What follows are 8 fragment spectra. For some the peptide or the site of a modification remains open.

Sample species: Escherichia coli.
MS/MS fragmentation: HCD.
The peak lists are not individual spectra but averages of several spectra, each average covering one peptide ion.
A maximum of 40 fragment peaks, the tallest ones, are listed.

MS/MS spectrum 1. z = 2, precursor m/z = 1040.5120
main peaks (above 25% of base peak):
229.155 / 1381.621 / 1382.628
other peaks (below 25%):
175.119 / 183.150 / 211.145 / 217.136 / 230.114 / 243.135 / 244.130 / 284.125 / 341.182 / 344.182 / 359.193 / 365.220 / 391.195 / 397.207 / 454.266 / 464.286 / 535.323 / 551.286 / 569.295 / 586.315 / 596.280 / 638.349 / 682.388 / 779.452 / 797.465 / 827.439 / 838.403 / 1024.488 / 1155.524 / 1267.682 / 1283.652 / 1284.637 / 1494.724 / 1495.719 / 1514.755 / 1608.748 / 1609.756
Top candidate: GSLTLNLPEMWEISGYNR, confident
Monoisotopic mass: 2079.0095 Da
Identified fragments: 175.119 = y1; 341.182 = b4-H2O; 359.193 = b4; 454.266 = b5-H2O; 569.295 = b6-NH3; 586.315 = b6; 596.280 = y5; 838.403 = y7; 1024.488 = y8; 1155.524 = y9; 1381.621 = y11; 1382.628 = y11 isotope; 1608.748 = y13; 1609.756 = y13 isotope

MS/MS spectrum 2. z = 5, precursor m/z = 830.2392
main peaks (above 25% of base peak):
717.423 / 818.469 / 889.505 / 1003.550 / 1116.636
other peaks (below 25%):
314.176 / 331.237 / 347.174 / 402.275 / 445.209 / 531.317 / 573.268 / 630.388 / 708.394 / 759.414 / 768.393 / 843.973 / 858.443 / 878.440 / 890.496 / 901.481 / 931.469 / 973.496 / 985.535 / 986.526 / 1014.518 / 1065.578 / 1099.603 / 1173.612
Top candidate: GSIRPDIIVNAAAHTAVDKAESEPEFAQLLNATSVEAIAK, probable
Monoisotopic mass: 4146.1597 Da
Identified fragments: 314.176 = int. EAI; 331.237 = y3; 347.174 = int. FAQ; 402.275 = y4; 445.209 = int. PEFA; 531.317 = y5; 573.268 = int. PEFAQ; 630.388 = y6; 708.394 = b14++; 717.423 = y7; 818.469 = y8; 843.973 = b17++; 889.505 = y9; 890.496 = y9 isotope; 901.481 = b18++; 973.496 = b28+++; 985.535 = y10-H2O; 986.526 = y10-NH3; 1003.550 = y10; 1099.603 = y11-NH3; 1116.636 = y11; 1173.612 = b23++

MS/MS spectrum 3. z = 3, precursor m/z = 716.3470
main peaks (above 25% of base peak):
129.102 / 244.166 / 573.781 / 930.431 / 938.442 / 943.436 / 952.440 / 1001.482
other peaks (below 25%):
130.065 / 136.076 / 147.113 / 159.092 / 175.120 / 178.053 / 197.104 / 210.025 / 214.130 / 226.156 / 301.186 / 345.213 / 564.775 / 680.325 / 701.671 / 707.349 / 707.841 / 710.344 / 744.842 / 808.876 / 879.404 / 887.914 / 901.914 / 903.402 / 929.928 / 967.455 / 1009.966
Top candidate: GRPFNVNTDSRDEQWTPK, confident
Monoisotopic mass: 2146.0192 Da
Identified fragments: 129.102 = y1-H2O; 147.113 = y1; 159.092 = imm(W); 197.104 = b2-NH3; 214.130 = b2; 226.156 = y2-H2O; 244.166 = y2; 345.213 = y3; 564.775 = y9-H2O++; 573.781 = y9++; 680.325 = b12++; 710.344 = parent-H2O+++; 744.842 = b13++; 808.876 = b14++; 901.914 = b15++; 943.436 = b16-H2O++; 952.440 = b16++; 967.455 = y16++; 1001.482 = b9

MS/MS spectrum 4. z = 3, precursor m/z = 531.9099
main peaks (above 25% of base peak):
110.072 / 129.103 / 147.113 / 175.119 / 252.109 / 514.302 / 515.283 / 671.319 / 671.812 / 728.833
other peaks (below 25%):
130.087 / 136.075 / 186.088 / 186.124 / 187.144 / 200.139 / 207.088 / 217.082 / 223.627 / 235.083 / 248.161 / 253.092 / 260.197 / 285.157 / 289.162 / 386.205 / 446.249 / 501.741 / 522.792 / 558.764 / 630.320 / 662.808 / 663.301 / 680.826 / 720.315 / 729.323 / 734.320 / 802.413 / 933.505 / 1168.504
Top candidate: HN[+0.9840]PQNPSWADRDR, possible; HNPQN[+0.9840]PSWADRDR, possible
These differ only in where the modification sits.
Identified fragments (top candidate): 110.072 = imm(H); 175.119 = y1; 223.627 = y3++; 235.083 = b2-H2O; 253.092 = b2; 446.249 = y3; 501.741 = y8++; 558.764 = y9++; 662.808 = y11-NH3++; 663.301 = y11-NH3++ isotope; 671.319 = y11++; 720.315 = y12-NH3++; 728.833 = y12++; 729.323 = y12++ isotope

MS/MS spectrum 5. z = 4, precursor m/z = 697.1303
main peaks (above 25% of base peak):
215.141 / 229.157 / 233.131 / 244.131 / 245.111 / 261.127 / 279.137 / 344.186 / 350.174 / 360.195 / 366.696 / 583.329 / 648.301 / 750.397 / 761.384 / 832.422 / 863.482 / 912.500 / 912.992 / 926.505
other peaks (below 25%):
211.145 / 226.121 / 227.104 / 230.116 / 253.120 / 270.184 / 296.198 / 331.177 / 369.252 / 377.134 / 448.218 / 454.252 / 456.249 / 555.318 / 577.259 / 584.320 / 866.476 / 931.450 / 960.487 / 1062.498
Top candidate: HQVNVTALVPPAVSLWLQALAEGESR, probable
Monoisotopic mass: 2784.4923 Da
Identified fragments: 331.177 = b6-H2O++; 366.696 = b7-H2O++; 448.218 = y4; 577.259 = y5; 648.301 = y6; 750.397 = b7; 761.384 = y7; 832.422 = y8; 863.482 = b8; 912.500 = y17++; 912.992 = y17++ isotope; 960.487 = y9

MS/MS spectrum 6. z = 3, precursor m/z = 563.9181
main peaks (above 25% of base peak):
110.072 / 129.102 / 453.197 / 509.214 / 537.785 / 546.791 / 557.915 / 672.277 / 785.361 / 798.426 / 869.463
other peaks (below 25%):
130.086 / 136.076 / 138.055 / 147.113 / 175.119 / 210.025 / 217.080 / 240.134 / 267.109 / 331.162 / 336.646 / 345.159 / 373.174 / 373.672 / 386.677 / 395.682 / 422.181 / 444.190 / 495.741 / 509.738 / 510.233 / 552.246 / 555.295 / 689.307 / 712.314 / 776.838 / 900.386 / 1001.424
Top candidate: HEREHTDIYSSC[+57.0215]R, confident
Monoisotopic mass: 1688.7325 Da
Identified fragments: 110.072 = imm(H); 136.076 = imm(Y); 175.119 = y1; 217.080 = int. TD; 267.109 = b2; 336.646 = y5++; 345.159 = b5++; 386.677 = b6-H2O++; 395.682 = b6++; 422.181 = y3; 444.190 = b7-H2O++; 453.197 = b7++; 509.214 = y4; 509.738 = b8++; 510.233 = b8++ isotope; 552.246 = b4; 557.915 = parent-H2O+++; 672.277 = y5; 689.307 = b5; 776.838 = y12++; 785.361 = y6; 900.386 = y7; 1001.424 = y8

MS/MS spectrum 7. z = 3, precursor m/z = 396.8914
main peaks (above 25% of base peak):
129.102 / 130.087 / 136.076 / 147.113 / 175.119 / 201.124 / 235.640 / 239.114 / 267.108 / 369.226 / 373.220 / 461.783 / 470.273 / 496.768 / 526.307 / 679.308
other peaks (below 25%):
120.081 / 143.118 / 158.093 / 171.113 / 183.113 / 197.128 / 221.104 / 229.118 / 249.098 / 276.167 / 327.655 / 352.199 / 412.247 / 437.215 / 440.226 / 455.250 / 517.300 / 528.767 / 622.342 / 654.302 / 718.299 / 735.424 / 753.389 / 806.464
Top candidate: HEVALNRPPR, confident
Monoisotopic mass: 1187.6523 Da
Identified fragments: 143.118 = int. VA-CO; 158.093 = y1-NH3; 171.113 = int. VA; 175.119 = y1; 201.124 = int. EV-CO; 229.118 = int. EV; 239.114 = a2; 249.098 = b2-H2O; 267.108 = b2; 352.199 = y3-NH3; 369.226 = y3; 412.247 = y7++; 437.215 = b4; 461.783 = y8++; 517.300 = y9-H2O++; 526.307 = y9++; 622.342 = y5-NH3; 735.424 = y6-NH3; 806.464 = y7-NH3

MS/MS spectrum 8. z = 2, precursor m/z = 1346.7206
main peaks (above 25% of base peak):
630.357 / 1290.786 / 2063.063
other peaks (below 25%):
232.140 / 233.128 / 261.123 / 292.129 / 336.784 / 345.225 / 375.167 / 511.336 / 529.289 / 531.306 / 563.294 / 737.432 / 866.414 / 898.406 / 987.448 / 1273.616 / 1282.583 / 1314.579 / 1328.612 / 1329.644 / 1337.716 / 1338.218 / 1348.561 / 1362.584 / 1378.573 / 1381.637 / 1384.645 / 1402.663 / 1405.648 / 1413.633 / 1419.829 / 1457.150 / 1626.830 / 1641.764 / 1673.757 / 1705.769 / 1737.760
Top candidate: GIAIRPEVLLLDEPC[+57.0215]SALDPISTGR, probable
Monoisotopic mass: 2691.4266 Da
Identified fragments: 232.140 = y2; 511.336 = b5; 630.357 = y6; 737.432 = b7; 1273.616 = y12; 1290.786 = b12; 1337.716 = parent-H2O++; 1338.218 = parent-NH3++; 1384.645 = y13-H2O; 1402.663 = y13; 1419.829 = b13; 2063.063 = b19